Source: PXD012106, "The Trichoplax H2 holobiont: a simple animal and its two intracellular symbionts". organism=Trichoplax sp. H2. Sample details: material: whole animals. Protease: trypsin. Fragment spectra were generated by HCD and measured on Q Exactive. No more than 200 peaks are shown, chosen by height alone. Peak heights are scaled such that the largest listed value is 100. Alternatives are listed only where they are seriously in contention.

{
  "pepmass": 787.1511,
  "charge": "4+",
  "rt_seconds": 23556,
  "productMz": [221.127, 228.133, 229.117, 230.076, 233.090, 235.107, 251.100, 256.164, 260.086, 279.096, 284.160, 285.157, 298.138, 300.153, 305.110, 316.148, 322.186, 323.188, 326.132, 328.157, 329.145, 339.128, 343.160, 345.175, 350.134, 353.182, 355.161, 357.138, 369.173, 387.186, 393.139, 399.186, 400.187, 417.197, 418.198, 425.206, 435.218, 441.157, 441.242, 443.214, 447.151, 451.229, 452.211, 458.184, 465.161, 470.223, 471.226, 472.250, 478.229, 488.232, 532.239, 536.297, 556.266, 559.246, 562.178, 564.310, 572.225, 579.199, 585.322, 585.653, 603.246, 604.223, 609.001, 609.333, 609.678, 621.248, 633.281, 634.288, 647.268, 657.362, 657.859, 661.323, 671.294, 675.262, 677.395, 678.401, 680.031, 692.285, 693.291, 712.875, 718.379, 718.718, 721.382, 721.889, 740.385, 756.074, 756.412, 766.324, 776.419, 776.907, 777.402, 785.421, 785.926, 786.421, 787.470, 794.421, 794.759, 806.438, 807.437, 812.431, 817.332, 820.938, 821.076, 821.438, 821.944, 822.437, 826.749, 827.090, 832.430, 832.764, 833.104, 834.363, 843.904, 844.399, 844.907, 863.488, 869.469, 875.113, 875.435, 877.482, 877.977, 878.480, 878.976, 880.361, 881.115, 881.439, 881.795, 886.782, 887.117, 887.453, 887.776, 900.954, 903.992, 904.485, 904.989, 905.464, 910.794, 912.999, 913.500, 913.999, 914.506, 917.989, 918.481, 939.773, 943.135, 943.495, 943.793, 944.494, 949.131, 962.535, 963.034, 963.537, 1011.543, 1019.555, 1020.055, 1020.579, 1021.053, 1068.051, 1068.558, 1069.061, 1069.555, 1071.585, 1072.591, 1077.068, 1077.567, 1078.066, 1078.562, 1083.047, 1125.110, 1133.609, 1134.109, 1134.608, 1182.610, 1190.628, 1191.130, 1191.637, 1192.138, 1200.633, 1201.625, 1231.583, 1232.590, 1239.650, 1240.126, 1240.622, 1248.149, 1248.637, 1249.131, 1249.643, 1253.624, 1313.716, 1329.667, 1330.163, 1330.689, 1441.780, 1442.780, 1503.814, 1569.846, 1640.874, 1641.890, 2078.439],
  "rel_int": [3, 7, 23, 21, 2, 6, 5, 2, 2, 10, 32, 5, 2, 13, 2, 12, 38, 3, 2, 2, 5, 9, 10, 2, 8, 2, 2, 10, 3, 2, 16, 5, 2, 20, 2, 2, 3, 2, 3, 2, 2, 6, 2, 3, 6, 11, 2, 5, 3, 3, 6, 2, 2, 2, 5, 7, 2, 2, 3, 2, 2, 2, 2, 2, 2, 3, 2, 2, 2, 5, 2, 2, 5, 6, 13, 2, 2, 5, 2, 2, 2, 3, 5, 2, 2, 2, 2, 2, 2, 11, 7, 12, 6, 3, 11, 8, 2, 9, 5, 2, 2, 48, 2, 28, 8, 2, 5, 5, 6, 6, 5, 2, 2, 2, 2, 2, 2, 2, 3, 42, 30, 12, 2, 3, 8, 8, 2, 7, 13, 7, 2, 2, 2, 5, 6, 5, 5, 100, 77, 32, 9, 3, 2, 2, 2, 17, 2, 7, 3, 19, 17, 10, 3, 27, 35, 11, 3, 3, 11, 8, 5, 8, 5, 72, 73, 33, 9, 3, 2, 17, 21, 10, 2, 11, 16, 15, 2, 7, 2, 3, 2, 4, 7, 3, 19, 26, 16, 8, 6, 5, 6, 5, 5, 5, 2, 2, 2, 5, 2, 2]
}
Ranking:
1. TSIDAYDNLDNVALAQQLEKHELLEFR (99%)
Modified residues: none | Theoretical neutral mass: 3144.5728 Da | Error: +0.8 ppm | Intensity explained: 81% | Bonds covered: 22 of 26 | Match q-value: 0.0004 | Protein: Clathrin heavy chain (TRIADDRAFT_51044, B3SAN9) | Precursor neutral mass: 3144.575 Da | Order not shown by the fragments: T1-D4, F26-R27
Labelled peaks:
228.133 internal NL
229.117 internal ID
230.076 internal DN
235.107 internal AY
251.100 internal YD-CO
256.164 internal ALA
279.096 internal YD
284.160 b3-H2O
285.157 internal NVA
298.138 internal SID-H2O
300.153 internal IDA
316.148 internal SID
322.186 y2
323.188 y2 isotope
329.145 internal DNV
343.160 internal DNL
350.134 internal DAY
387.186 internal SIDA
393.139 internal YDN
399.186 b4-H2O
400.187 b4-H2O isotope
417.197 b4
418.198 b4 isotope
441.242 internal LAQQ
451.229 y3
458.184 internal DNLD
465.161 internal DAYD
470.223 b5-H2O
471.226 b5-H2O isotope
472.250 y7++
488.232 b5
536.297 y8++
564.310 y4
585.322 y14+++
585.653 y14+++ isotope
609.001 y15+++
609.333 y15+++ isotope
633.281 b6-H2O
634.288 b6-H2O isotope
657.362 y10++
657.859 y10++ isotope
677.395 y5
678.401 y5 isotope
680.031 y17+++
712.875 y11-NH3++
718.379 y18+++
718.718 y18+++ isotope
721.382 y11++
721.889 y11++ isotope
756.074 y19+++
756.412 y19+++ isotope
766.324 b7
776.419 y12-H2O++
776.907 y12-NH3++
777.402 y12-NH3++ isotope
785.421 y12++
785.926 y12++ isotope
786.421 y12++ 2nd isotope
806.438 y6
807.437 y6 isotope
812.431 y13-NH3++
820.938 y13++
821.438 y13++ isotope
821.944 y13++ 2nd isotope
832.430 y21+++
832.764 y21+++ isotope
833.104 y21+++ 2nd isotope
877.482 y14++
877.977 y14++ isotope
878.480 y14++ 2nd isotope
878.976 y14++ 3rd isotope
880.361 b8
886.782 y22+++
887.117 y22+++ isotope
887.453 y22+++ 2nd isotope
903.992 y15-H2O++
904.485 y15-NH3++
904.989 y15-NH3++ isotope
912.999 y15++
913.500 y15++ isotope
913.999 y15++ 2nd isotope
914.506 y15++ 3rd isotope
943.495 y7
944.494 y7 isotope
962.535 y16++
963.034 y16++ isotope
963.537 y16++ 2nd isotope
1019.555 y17++
1020.055 y17++ isotope
1068.051 y18-H2O++
1068.558 y18-NH3++
1069.061 y18-NH3++ isotope
1069.555 y18-NH3++ 2nd isotope
1071.585 y8
1072.591 y8 isotope
1077.068 y18++
1077.567 y18++ isotope
1078.066 y18++ 2nd isotope
1078.562 y18++ 3rd isotope
1133.609 y19++
1134.109 y19++ isotope
1134.608 y19++ 2nd isotope
1182.610 y9-H2O
1190.628 y20++
1191.130 y20++ isotope
1191.637 y20++ 2nd isotope
1192.138 y20++ 3rd isotope
1200.633 y9
1248.149 y21++
1313.716 y10
1329.667 y22++
1330.163 y22++ isotope
1441.780 y11
1442.780 y11 isotope
1569.846 y12
1640.874 y13
1641.890 y13 isotope